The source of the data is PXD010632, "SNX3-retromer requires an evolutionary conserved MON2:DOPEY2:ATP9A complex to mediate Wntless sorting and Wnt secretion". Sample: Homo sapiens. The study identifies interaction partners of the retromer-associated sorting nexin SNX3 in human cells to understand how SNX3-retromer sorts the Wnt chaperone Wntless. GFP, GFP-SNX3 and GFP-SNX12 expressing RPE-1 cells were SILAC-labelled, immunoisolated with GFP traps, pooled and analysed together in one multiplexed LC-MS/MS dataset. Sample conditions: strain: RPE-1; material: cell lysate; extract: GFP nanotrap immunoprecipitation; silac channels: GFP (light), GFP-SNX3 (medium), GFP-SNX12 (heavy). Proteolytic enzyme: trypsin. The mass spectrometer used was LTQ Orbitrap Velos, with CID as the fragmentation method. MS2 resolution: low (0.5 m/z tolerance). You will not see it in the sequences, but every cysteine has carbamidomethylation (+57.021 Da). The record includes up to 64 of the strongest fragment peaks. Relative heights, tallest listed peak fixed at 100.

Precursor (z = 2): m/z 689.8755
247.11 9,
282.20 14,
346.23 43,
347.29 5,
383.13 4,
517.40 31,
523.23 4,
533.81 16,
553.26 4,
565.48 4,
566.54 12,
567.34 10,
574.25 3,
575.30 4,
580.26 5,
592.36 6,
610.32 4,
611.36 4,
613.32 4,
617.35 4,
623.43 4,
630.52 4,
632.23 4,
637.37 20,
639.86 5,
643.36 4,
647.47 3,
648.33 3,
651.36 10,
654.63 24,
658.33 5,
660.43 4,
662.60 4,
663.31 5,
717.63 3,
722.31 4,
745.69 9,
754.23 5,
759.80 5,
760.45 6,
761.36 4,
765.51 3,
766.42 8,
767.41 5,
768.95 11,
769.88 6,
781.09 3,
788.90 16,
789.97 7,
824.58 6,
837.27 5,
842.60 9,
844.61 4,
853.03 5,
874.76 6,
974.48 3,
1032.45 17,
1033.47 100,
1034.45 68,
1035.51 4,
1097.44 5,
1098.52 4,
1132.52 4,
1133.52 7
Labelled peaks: [(282.20, "y2 +PR(+10)"), (523.23, "y4 +QI"), (651.36, "y6 +GA"), (766.42, "y7 +D"), (1033.47, "y10 +PGL"), (517.40, "y10++"), (247.11, "b2 +M(ox)V"), (346.23, "b3 +V"), (613.32, "b6 +PGL"), (1034.45, "y10 M+1")]
Ranked matches:
1. M(ox)VVPGLDGAQIPR(+10): very high, 98%
Modified residues: oxidation on M1 and a heavy SILAC label on R13 | Chemical formula: C53[13C]6H101N13[15N]4O18S | Monoisotopic mass: 1377.7314 Da | Intensity explained: 46% | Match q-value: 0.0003 | Source protein: Fatty acid synthase (FASN, P49327) | Precursor neutral mass: 1377.736 Da